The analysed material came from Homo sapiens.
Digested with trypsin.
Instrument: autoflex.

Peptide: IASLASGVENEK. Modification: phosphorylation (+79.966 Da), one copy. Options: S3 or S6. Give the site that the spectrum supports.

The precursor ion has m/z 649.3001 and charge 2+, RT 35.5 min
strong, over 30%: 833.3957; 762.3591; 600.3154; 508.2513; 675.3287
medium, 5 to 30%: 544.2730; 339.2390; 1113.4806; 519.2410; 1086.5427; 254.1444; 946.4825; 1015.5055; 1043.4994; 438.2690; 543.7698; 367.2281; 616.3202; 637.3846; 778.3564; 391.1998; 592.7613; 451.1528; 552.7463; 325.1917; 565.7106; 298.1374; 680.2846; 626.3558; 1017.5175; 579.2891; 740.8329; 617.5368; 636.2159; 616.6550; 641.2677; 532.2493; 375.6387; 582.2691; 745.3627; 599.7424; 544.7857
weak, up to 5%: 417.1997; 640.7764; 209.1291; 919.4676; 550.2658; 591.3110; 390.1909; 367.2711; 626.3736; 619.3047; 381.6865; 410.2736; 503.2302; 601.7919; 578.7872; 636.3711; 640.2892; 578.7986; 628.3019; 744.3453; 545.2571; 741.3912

The ion evidence from y7 at 762.3591, y8 at 833.3957 and y9 at 946.4825 matches a modified S3 and not a modification on S6. The modified site is S3, giving IAS[+79.9663]LASGVENEK.

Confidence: 99%
What each peak is: y4 519.24; y6 675.33; y7 762.36; y7++ 381.69; y8 833.40; y8++ 417.20; y9 946.48; y10 1113.48; y11++ 592.76; y7-H2O 744.35; y10-H3PO4 1015.51; y10-H3PO4++ 508.25; y11-H3PO4 1086.54; y11-H3PO4++ 543.77; b4-H3PO4 367.23; b5-H3PO4 438.27; p-H3PO4++ 600.32